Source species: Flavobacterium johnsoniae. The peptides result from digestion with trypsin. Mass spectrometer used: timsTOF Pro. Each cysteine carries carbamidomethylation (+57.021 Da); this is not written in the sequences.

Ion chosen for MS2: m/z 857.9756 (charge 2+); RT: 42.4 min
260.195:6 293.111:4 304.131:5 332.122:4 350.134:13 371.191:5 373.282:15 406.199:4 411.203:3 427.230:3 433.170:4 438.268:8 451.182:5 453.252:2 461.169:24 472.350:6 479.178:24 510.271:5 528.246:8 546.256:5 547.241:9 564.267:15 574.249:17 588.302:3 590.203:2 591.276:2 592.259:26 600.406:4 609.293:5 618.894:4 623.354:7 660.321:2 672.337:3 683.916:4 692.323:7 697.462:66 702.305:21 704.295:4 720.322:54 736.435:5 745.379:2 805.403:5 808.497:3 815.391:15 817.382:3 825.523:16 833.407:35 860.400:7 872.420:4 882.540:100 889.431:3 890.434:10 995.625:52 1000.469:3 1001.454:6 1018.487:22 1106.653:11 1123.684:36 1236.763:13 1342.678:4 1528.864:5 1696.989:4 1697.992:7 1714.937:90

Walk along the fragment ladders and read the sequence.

The precursor at m/z 857.9756 with charge 2+ has a neutral mass of 1713.937 Da.

Reading from the C-terminal end, the y series starts at water plus a proton (19.018):
y2 260.195: +241.177 = a gap, perhaps K + L/I
y3 373.282: +113.087 = L/I
y4 472.350: +99.068 = V
y5 600.406: +128.056 = Q
y6 697.462: +97.056 = P
y7 825.523: +128.061 = Q
y8 882.540: +57.017 = G
y9 995.625: +113.085 = L/I
y10 1123.684: +128.059 = Q
y11 1236.763: +113.079 = L/I
y13 1528.864: +292.101 = a gap, perhaps E + Y
Taking the last y ion from MH+ leaves 186.08 = a gap, perhaps W, or A + D, or E + G

In the b series, reading runs from the N-terminus and begins at a proton (1.007):
b(n) 350.134: +349.127 = a gap, perhaps W + Y
b(n) 479.178: +129.044 = E
b(n) 592.259: +113.081 = L/I
b(n) 720.322: +128.063 = Q
b(n) 833.407: +113.085 = L/I
b(n) 890.434: +57.027 = G
b(n) 1018.487: +128.053 = Q
b(n) 1342.678: +324.191 = a gap, not read here
Going from the last b ion to the whole peptide (MH+ minus water): 354.26 = a gap, not read here

Given the precursor mass, the b ion at 350.134 and the y ion at 1528.864 break bonds that are 163.05 apart: Y

So far the sequence reads [186.08]YELQLGQPQVL[241.177], with masses in place of the unread parts. I and L are not distinguished.

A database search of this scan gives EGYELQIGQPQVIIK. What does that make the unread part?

EG accounts for the 186.08 gap (calc. 186.064).
IK accounts for the 241.177 gap (calc. 241.179).
Total: 1713.930 Da calculated, 1713.937 Da from the precursor.

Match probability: 0.99
Fragment ions: {"y8": 882.540, "precursor": 1714.937, "y6": 697.462, "b6": 720.322, "y9": 995.625, "y10": 1123.684, "b7": 833.407, "b5": 592.259, "b4": 479.178, "b4-H2O": 461.169, "b9": 1018.487, "b6-H2O": 702.305, "b5-H2O": 574.249, "y7": 825.523, "b7-H2O": 815.391, "y3": 373.282, "a5": 564.267, "y11": 1236.763, "b3": 350.134, "y10-NH3": 1106.653, "b8": 890.434, "a6": 692.323, "b9-NH3": 1001.454, "y2": 260.195, "y4": 472.350, "a4": 451.182, "int ELQ": 371.191, "y13": 1528.864, "b12": 1342.678, "int YE": 293.111, "y5": 600.406, "int YEL": 406.199, "b8-H2O": 872.420, "y11^2+": 618.894, "b3-H2O": 332.122, "y7-NH3": 808.497, "b9-H2O": 1000.469, "int QIGQ": 427.230}